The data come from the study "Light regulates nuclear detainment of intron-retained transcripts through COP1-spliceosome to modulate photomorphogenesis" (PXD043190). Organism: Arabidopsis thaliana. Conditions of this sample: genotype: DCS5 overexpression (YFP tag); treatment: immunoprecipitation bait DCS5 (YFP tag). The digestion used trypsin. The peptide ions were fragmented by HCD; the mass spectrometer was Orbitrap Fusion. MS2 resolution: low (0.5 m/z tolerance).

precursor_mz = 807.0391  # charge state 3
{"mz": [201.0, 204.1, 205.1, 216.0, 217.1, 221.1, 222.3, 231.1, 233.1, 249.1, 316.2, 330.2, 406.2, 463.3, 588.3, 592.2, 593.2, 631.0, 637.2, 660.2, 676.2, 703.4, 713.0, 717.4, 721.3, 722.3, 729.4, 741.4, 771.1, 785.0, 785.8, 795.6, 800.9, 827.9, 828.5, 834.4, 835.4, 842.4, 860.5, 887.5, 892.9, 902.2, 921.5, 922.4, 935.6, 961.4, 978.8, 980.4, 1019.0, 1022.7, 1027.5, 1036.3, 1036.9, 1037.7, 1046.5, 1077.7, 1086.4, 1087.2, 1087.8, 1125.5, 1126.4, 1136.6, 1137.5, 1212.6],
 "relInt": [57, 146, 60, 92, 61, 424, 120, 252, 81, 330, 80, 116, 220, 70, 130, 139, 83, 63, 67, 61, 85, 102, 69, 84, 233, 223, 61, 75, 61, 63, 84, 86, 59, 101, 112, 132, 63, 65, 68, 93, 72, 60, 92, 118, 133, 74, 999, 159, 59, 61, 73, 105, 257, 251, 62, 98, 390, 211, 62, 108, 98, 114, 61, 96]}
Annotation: 204.1 y2, 221.1 a2, 231.1 b2-H2O, 249.1 b2, 330.2 b3-H2O, 406.2 y4, 463.3 b4, 592.2 y5, 637.2 b6, 721.3 y6, 827.9 y16^2+, 834.4 y7, 835.4 y7 isotope, 921.5 y8, 935.6 y18^2+, 961.4 y9-NH3, 978.8 y19^2+, 1027.5 y20-H2O^2+, 1036.9 y20^2+, 1086.4 y21^2+, 1125.5 y10, 1126.4 y10 isotope, 1136.6 y22^2+, 1212.6 y11
Peptide call: FTVDSSKPSGSNSFGSIEWSDGK (confidence 0.99)
Modifications: none | Monoisotopic mass: 2418.0975 Da | Bonds covered: 15 of 22 | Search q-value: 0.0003 | Observed mass: 2418.095 Da | Peptide ends: one end was not made by the enzyme